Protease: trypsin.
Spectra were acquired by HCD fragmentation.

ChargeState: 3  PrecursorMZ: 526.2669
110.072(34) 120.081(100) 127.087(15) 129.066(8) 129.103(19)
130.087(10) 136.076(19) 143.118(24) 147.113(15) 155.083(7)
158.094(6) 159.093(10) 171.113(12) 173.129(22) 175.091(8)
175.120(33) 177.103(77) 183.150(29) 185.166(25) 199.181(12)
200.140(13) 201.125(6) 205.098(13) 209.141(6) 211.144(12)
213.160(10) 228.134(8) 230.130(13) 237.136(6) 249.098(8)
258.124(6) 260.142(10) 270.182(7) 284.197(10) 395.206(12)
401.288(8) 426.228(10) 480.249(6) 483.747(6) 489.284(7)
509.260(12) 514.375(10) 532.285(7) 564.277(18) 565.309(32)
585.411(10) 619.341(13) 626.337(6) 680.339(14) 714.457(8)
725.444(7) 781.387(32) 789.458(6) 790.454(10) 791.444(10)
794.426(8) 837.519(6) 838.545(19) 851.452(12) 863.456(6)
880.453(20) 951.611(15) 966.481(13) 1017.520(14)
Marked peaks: y(1)+ at 175.120 | y(3)+ at 395.206 | y(5)+ at 565.309 | y(6)+ at 680.339 | y(7)+ at 781.387 | y(8)+ at 880.453 | y(9)+ at 1017.520 | y(9)++ at 509.260 | b(2)+ at 205.098 | y(1)-NH3+ at 158.094 | y(10)-H2O++ at 564.277 | a(2)+ at 177.103 | GL-CO internal at 143.118 | GL internal at 171.113 | VT-CO internal at 173.129 | NL-CO internal at 200.140 | VT internal at 201.125 | HV-CO internal at 209.141 | NL internal at 228.134 | HV internal at 237.136 | H immonium at 110.072 | F immonium at 120.081 | Y immonium at 136.076
Possible peptides:
  GFNLQHVTDGLYGR (99%)
Modified residues: none
Monoisotopic mass: 1575.7794 Da
Precursor mass error: -0.3 ppm
Bond coverage: 8 of 13
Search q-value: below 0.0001
Neutral mass: 1575.779 Da
Residues whose order the peaks leave open: G1-F2, N3-Q5, G10-L11, Y12-G13